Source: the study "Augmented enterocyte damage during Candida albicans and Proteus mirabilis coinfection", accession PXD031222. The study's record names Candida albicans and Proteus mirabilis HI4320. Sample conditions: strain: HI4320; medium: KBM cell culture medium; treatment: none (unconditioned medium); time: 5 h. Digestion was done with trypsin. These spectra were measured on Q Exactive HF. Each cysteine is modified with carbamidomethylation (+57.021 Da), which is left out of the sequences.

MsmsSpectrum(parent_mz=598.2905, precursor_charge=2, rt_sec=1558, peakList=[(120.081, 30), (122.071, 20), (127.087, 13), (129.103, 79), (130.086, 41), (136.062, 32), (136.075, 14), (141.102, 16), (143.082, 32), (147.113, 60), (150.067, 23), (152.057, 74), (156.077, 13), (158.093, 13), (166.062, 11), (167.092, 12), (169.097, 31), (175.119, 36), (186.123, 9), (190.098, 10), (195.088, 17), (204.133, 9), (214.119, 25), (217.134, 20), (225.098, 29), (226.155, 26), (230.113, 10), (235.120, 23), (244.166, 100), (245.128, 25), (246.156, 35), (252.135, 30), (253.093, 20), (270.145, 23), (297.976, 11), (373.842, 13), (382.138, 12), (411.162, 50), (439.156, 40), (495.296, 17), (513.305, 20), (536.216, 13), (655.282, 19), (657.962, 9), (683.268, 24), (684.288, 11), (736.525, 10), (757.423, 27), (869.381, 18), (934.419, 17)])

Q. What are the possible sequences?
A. GEDHPFPATPK (0.99)

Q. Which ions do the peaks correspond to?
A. 120.081 = imm(F) | 129.103 = y1-H2O | 130.086 = y1-NH3 | 147.113 = y1 | 226.155 = y2-H2O | 244.166 = y2 | 252.135 = internal PAT-H2O | 270.145 = internal PAT | 382.138 = internal EDH | 411.162 = a4 | 439.156 = b4 | 495.296 = y5-H2O | 513.305 = y5 | 536.216 = b5 | 655.282 = a6 | 683.268 = b6 | 757.423 = y7 | 934.419 = b9-H2O

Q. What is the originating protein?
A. Oxidoreductase, cytochrome b subunit (PMI0066, B4EU03, Proteus mirabilis), residues 167 to 177.

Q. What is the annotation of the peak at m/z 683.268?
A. It is b6 at m/z 683.268: the first 6 residues (GEDHPF), charge 1+.

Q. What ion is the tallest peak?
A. At m/z 244.166 the ion is y2, which denotes the last 2 residues (PK), charge 1+.

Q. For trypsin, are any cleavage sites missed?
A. None were missed.